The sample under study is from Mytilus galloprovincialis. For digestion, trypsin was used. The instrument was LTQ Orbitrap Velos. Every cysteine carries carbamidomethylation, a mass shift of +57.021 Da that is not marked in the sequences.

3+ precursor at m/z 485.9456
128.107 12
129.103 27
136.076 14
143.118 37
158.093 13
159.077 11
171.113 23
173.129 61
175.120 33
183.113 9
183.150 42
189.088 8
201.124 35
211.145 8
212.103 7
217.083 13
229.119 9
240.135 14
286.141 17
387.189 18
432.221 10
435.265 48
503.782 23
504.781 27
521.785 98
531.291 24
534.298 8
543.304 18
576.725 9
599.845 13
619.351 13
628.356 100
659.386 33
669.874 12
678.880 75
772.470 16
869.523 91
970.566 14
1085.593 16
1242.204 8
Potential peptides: {"VTGLDTPIKVQER": "99%"}
PTMs: none; Mass error: +3.9 ppm; Intensity explained: 79%; Backbone bonds with an ion: 11 of 12; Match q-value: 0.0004; From protein: Calponin-homology (CH) domain-containing protein (MGAL_10B092334B, A0A8B6CEG0); Species: Mytilus galloprovincialis; Residues whose order the peaks leave open: Q11-E12
Annotation: 143.12 (internal-GL-CO), 158.09 (y1-NH3), 159.08 (internal-TG), 171.11 (internal-GL), 173.13 (a2), 175.12 (y1), 183.11 (b2-H2O), 183.15 (internal-PI-CO), 189.09 (internal-DT-CO), 201.12 (b2), 211.15 (internal-PI), 217.08 (internal-DT), 229.12 (internal-LD), 240.14 (b3-H2O), 286.14 (internal-GLD), 387.19 (internal-TGLD), 432.22 (y3), 435.27 (y7^2+), 531.29 (y4), 534.30 (y9-H2O^2+), 543.30 (y9^2+), 599.85 (y10^2+), 619.35 (y11-H2O^2+), 628.36 (y11^2+), 659.39 (y5), 669.87 (y12-H2O^2+), 678.88 (y12^2+), 772.47 (y6), 869.52 (y7), 970.57 (y8), 1085.59 (y9)